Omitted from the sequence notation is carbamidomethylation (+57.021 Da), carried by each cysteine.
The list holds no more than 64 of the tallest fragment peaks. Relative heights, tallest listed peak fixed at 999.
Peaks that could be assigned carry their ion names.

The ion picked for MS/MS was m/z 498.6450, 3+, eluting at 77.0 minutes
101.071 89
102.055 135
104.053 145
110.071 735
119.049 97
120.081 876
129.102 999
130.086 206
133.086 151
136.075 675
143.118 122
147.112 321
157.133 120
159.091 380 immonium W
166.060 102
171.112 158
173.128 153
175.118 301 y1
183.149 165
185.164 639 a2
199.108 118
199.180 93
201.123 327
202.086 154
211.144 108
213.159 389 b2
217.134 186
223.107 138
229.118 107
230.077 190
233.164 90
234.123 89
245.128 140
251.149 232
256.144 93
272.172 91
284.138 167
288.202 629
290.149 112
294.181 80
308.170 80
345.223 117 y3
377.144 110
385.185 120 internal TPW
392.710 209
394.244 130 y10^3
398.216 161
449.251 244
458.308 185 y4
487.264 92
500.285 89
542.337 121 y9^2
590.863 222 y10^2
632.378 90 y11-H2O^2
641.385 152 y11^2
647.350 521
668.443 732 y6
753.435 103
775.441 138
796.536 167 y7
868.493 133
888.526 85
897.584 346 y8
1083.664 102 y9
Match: LVTPWTKPIIIGR - 0.99
PTMs: none; Chemical formula: C72H120N18O16; Calculated mass: 1492.9130 Da; Precursor error: +0.1 ppm; Explained intensity: 29%; Cleavages seen: 9 of 12; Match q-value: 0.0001; Stretches of unproven order: L1-V2, P8-I9, I11-G12

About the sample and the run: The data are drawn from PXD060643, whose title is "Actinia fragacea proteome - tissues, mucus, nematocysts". Sample from Actinia fragacea. Sample details: material: nematocysts; extract: SDT buffer protein extract, trypsin digest. Digestion of the proteins employed trypsin. MS used: Q Exactive HF.